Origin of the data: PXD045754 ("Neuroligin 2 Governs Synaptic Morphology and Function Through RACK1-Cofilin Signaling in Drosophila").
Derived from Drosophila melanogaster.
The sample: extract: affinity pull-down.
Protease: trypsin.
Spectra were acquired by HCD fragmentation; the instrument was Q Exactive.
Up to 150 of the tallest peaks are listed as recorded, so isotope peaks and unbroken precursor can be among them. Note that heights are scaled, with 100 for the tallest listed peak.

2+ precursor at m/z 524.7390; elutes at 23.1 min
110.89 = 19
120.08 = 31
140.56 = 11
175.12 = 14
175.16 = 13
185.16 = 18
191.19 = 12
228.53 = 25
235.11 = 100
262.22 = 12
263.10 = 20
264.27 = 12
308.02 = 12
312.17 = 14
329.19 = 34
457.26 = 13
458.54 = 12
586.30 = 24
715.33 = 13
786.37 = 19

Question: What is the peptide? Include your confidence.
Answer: DFAEEQPGR
Certainty: 99%

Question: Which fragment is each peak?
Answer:
* 175.12 = y(1)
* 329.19 = y(3)
* 457.26 = y(4)
* 586.30 = y(5)
* 715.33 = y(6)
* 786.37 = y(7)
* 263.10 = b(2)
* 312.17 = y(3)-NH3
* 235.11 = a(2)
* 120.08 = F immonium

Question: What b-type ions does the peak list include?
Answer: b2.

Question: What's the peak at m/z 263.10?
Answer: Identity of m/z 263.10: b(2) - the first 2 residues (DF), charge 1+.

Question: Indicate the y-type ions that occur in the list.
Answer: y1, y3, y4, y5, y6 and y7.

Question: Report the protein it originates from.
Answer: Glycogen debranching enzyme (CG9485-RB, C7LAB1), residues 599 to 607; it is shared, with other genes numbering 3.